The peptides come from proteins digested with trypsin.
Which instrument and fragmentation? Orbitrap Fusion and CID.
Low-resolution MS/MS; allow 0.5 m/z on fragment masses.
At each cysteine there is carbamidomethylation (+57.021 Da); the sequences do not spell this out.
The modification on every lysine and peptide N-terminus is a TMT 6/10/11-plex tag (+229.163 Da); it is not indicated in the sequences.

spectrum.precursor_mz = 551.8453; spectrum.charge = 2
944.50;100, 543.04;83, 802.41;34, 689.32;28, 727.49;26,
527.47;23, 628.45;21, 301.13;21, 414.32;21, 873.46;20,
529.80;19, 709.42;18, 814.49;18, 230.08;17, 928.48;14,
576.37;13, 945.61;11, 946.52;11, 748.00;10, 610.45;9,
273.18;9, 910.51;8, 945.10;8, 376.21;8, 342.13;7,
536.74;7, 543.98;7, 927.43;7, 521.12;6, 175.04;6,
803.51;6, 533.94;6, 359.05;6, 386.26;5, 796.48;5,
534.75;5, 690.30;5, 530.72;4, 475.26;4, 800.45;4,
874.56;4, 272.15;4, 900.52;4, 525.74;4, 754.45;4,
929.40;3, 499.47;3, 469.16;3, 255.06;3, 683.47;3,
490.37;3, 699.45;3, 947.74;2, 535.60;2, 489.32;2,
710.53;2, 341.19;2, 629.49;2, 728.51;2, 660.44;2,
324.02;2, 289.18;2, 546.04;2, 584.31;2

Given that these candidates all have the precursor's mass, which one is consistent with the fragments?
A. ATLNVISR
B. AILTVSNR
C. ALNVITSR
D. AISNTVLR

Selected: B, AILTVSNR. Per candidate, the matched b and y ions number 6 for A, 14 for B, 6 for C and 6 for D.

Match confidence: 0.99
Annotation: 175.04 is y1 | 272.15 is y2-NH3 | 273.18 is a1 | 289.18 is y2 | 301.13 is b1 | 376.21 is y3 | 386.26 is a2 | 414.32 is b2 | 475.26 is y4 | 499.47 is a3 | 527.47 is b3 | 543.04 is prec-H2O++ | 576.37 is y5 | 610.45 is b4-H2O | 628.45 is b4 | 629.49 is b4 isotope | 689.32 is y6 | 690.30 is y6 isotope | 709.42 is b5-H2O | 710.53 is b5-H2O isotope | 727.49 is b5 | 728.51 is b5 isotope | 796.48 is b6-H2O | 802.41 is y7 | 803.51 is y7 isotope | 814.49 is b6 | 910.51 is b7-H2O | 928.48 is b7 | 929.40 is b7 isotope